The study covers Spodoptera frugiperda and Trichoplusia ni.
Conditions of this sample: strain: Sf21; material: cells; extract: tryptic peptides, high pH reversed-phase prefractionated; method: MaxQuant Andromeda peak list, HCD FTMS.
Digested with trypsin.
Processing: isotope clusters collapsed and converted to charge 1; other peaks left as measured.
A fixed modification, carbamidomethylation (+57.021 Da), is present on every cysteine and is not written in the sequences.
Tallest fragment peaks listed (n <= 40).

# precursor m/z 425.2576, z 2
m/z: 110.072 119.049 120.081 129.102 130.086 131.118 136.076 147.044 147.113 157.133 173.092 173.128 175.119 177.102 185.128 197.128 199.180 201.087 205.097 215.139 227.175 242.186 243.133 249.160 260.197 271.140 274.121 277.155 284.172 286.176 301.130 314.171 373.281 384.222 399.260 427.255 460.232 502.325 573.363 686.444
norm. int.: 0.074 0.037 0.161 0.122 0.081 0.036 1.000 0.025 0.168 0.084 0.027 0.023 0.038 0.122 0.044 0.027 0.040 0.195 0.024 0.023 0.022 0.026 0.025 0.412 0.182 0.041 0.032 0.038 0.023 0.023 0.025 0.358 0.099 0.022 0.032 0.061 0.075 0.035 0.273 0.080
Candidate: YIAELLK
Assignment confidence: 0.99
PTMs: none; Chemical formula: C41H68N8O11; Monoisotopic mass: 848.5008 Da; Precursor error: -0.1 ppm; Share of listed intensity explained: 80%; Backbone bonds with an ion: 6 of 6; Source protein: Nucleolar protein 14 homolog (LOC118270217, A0A9R0D6I3); Protein's organism: Spodoptera frugiperda; Residues the ladder does not order: none
Identified fragments: 136.076 = Imm-Y, 249.160 = a2, 314.171 = internal-IAE, 573.363 = y5, 201.087 = internal-AE, 260.197 = y2, 147.113 = y1, 129.102 = y1-H2O, 373.281 = y3, 157.133 = internal-IA-CO, 130.086 = y1-NH3, 686.444 = y6, 427.255 = internal-IAEL, 185.128 = internal-IA, 199.180 = internal-LL-CO, 277.155 = b2, 502.325 = y4, 173.092 = internal-AE-CO, 242.186 = y2-H2O, 243.133 = internal-EL, 215.139 = internal-EL-CO, 227.175 = internal-LL